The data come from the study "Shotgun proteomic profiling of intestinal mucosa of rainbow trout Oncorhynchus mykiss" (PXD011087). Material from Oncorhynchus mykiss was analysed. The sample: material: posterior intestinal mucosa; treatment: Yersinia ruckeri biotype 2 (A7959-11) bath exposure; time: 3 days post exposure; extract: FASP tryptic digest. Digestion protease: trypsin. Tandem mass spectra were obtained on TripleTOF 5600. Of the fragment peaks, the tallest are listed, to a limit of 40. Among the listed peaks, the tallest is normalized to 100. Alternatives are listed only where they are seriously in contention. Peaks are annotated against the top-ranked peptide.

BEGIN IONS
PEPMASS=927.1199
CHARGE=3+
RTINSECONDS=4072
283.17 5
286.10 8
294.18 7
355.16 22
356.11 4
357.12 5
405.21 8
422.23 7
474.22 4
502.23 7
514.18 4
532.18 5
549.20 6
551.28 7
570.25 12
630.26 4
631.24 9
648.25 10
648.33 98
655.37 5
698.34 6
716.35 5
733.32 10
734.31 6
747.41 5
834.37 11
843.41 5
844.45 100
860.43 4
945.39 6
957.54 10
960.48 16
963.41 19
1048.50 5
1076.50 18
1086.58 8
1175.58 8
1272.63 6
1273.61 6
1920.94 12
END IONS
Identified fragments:
* 294.18 = y_2
* 422.23 = y_3
* 551.28 = y_4
* 648.33 = y_5
* 747.41 = y_6
* 844.45 = y_7
* 957.54 = y_8
* 1086.58 = y_9
* 960.48 = y_17^2+
* 549.20 = b_5
* 860.43 = b_8
* 405.21 = y_3-NH3
* 286.10 = b_3-H2O
* 532.18 = b_5-NH3
* 630.26 = b_6-H2O
* 631.24 = b_6-NH3
* 355.16 = int(PEQ)
* 502.23 = int(PEQF)
* 570.25 = int(PGKDGD)
Candidates, best first:
#1 SSEMNVLVPGKDGDYTEIPVPEQFK, probability 90%
Monoisotopic mass: 2778.3422 Da
Precursor mass error: -1.6 ppm
Neutral mass: 2778.338 Da
Residues the ladder does not order: S1-N5, V6-V8, P9-T16, F24-K25